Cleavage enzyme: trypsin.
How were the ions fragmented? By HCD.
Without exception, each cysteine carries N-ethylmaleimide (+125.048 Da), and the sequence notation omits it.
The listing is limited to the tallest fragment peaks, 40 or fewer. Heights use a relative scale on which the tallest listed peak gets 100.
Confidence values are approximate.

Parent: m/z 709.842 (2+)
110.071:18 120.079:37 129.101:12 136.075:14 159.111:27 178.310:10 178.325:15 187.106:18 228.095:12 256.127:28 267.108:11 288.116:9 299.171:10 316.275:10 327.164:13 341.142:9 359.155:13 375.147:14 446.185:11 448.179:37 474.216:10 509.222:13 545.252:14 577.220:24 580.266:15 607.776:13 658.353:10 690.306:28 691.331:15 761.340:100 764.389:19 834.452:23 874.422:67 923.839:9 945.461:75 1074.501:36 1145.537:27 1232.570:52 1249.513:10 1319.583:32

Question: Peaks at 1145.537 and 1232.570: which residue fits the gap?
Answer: The match is serine (S): gap 87.033, residue mass 87.032.

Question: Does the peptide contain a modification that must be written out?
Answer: Negative.

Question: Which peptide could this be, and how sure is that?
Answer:
1. VSSAEAIALEHEY (confidence 99%)

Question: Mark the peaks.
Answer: 761.34 -> y6, 945.46 -> y8, 874.42 -> y7, 1232.57 -> y11, 448.18 -> y3, 1074.50 -> y9, 690.31 -> y5, 256.13 -> b3-H2O, 1145.54 -> y10, 159.11 -> a2, 577.22 -> y4, 110.07 -> Imm-H, 187.11 -> b2, 545.25 -> b6, 136.08 -> Imm-Y, 375.15 -> internal SSAE, 359.16 -> internal SAEA, 327.16 -> b4-H2O, 267.11 -> internal EH, 474.22 -> b5, 288.12 -> internal SAE

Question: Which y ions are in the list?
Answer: y3, y4, y5, y6, y7, y8, y9, y10 and y11.